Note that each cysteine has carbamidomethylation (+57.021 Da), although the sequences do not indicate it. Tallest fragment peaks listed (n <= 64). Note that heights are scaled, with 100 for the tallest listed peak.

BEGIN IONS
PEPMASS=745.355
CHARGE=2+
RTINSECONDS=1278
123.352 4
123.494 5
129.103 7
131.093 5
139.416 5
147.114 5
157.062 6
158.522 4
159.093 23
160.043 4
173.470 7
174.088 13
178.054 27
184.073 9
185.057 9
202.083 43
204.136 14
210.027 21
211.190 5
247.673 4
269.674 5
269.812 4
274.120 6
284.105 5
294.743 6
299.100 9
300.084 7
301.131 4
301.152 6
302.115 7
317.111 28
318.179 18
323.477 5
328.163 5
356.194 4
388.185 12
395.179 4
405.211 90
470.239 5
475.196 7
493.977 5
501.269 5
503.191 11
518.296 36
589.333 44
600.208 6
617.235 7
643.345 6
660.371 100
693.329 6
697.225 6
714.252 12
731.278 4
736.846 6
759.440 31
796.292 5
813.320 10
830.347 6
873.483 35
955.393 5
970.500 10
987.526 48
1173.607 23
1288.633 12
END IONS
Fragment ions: 147.114 [y1+] | 204.136 [y2+] | 318.179 [y3+] | 405.211 [y4+] | 518.296 [y5+] | 589.333 [y6+] | 660.371 [y7+] | 759.440 [y8+] | 873.483 [y9+] | 987.526 [y10+] | 1173.607 [y11+] | 1288.633 [y12+] | 202.083 [b2+] | 317.111 [b3+] | 503.191 [b4+] | 617.235 [b5+] | 731.278 [b6+] | 830.347 [b7+] | 129.103 [y1-H2O+] | 301.152 [y3-NH3+] | 388.185 [y4-NH3+] | 501.269 [y5-NH3+] | 643.345 [y7-NH3+] | 970.500 [y10-NH3+] | 184.073 [b2-H2O+] | 185.057 [b2-NH3+] | 299.100 [b3-H2O+] | 300.084 [b3-NH3+] | 600.208 [b5-NH3+] | 714.252 [b6-NH3+] | 813.320 [b7-NH3+] | 955.393 [b9-NH3+] | 174.088 [a2+] | 475.196 [a4+] | 736.846 [parent-NH3++] | 274.120 [int(DW-CO)] | 301.131 [int(WN)] | 302.115 [int(DW)] | 328.163 [int(NNV)] | 356.194 [int(NVAA)] | 159.093 [imm(W)]
Proposed peptides:
* NSDWNNVAAISNGK	almost certain
Theoretical neutral mass: 1488.6957 Da
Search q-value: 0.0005
Order taken from the database: N1-S2

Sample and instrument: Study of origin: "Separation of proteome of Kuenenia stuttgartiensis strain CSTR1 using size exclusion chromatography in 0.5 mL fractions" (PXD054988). Derived from Candidatus Kuenenia stuttgartensis. Protease: trypsin. Note that the data were acquired on Orbitrap Fusion with HCD fragmentation.